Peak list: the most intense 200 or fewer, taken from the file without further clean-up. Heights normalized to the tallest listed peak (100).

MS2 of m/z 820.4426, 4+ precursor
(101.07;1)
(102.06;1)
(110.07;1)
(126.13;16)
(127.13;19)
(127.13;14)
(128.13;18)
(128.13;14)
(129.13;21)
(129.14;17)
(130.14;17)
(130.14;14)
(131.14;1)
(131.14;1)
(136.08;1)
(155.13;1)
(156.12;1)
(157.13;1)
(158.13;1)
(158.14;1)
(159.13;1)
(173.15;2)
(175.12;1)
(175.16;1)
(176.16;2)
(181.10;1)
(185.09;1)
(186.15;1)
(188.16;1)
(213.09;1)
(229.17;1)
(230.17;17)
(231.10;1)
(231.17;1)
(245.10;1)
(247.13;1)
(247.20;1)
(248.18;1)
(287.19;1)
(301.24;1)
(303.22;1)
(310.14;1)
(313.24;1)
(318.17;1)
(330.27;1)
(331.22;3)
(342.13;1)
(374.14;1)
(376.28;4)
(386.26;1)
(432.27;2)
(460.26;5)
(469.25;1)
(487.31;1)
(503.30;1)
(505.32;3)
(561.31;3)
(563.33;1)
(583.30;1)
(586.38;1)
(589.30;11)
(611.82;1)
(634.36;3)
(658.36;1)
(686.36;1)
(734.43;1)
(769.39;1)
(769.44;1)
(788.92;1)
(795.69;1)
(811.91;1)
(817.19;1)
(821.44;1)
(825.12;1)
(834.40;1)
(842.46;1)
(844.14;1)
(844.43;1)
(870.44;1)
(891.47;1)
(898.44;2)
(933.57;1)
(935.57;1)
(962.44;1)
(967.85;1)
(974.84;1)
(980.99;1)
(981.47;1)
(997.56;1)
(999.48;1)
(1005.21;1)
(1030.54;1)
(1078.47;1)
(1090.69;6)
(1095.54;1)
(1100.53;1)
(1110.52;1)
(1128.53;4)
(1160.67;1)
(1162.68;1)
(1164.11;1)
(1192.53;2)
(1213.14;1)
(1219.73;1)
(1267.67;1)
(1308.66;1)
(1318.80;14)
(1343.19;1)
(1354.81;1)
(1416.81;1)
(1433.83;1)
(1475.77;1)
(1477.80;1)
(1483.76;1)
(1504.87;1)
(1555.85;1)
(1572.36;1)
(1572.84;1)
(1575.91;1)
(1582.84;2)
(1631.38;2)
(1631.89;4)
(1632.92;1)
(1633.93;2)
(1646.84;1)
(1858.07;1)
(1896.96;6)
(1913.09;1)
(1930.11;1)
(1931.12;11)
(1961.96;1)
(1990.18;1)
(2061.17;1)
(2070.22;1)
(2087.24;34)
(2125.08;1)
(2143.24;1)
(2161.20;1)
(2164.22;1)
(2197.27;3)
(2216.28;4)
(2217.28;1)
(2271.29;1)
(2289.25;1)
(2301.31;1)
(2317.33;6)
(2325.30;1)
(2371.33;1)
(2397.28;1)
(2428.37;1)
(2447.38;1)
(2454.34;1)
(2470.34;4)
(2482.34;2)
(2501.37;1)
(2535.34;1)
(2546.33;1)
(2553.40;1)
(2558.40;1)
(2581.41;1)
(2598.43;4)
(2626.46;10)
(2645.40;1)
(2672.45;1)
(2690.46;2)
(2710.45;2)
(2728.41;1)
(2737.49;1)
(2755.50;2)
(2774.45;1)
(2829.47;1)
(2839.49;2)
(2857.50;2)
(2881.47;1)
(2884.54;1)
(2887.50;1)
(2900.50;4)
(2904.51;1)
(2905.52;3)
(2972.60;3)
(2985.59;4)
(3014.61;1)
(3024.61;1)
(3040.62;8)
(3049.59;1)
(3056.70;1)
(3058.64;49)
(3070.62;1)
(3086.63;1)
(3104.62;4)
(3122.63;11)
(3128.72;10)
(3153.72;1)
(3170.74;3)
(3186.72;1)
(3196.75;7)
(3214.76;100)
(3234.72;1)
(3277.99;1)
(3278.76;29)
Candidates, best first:
1. (tmt)-TEEPM(ox)ETEPK(tmt)GAADVEK(tmt)VEEK(tmt)	secure, 99%
Elemental formula: C130[13C]16H240N28[15N]4O49S; Calculated monoisotopic mass: 3277.7411 Da; Explained intensity: 54%; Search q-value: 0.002; Organism: Homo sapiens; Observed mass: 3277.741 Da
Identified fragments: 376.28: y1; 505.32: y2; 634.36: y3; 1090.69: y5; 1219.73: y6; 1318.80: y7; 1433.83: y8; 1504.87: y9; 1575.91: y10; 1632.92: y11; 1990.18: y12; 2087.24: y13; 2216.28: y14; 2317.33: y15; 2690.46: y18; 331.22: b1; 460.26: b2; 589.30: b3; 686.36: b4; 962.44: b6; 1192.53: b8; 1646.84: b10; 980.99: b14(2+); 2546.33: b17; 2645.40: b18; 2774.45: b19; 487.31: y2-18; 1416.81: y8-17; 2070.22: y13-17; 2428.37: y16-18; 2626.46: y18-64; 2672.45: y18-18; 2755.50: y19-64; 2884.54: y20-64; 769.39: b5-64; 898.44: b6-64; 1128.53: b8-64; 1582.84: b10-64; 1896.96: b14-64; 2125.08: b16-64; 2482.34: b17-64; 2581.41: b18-64; 2710.45: b19-64; 2839.49: b20-64; 303.22: a1; 432.27: a2; 561.31: a3; 658.36: a4; 3278.76: prec; 374.14: internal-EPM(ox); 586.38: internal-VEK(tmt); 769.44: internal-PK(tmt)GAAD; 102.06: imm E; 230.17: cleaved tag; 126.13: reporter ion; 127.13: reporter ion; 127.13: reporter ion; 128.13: reporter ion; 128.13: reporter ion; 129.13: reporter ion; 129.14: reporter ion; 130.14: reporter ion; 130.14: reporter ion; 131.14: reporter ion; 131.14: reporter ion; 231.17: cleaved tag iso1; 2217.28: y14 iso1

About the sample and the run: Taxon: Homo sapiens. The sample: strain: iPSC line with NKX2-1 GFP and SFTPC tdTomato reporters; material: iPSC-derived alveolar epithelial type 2 cells; genotype: doxycycline-inducible KRAS G12D in AAVS1; extract: whole proteome; tmt mix: doxycycline vs vehicle. Digested with trypsin. What were the spectra measured on? Q Exactive HF-X. Charge deconvolution was applied to those fragments whose charge was readable.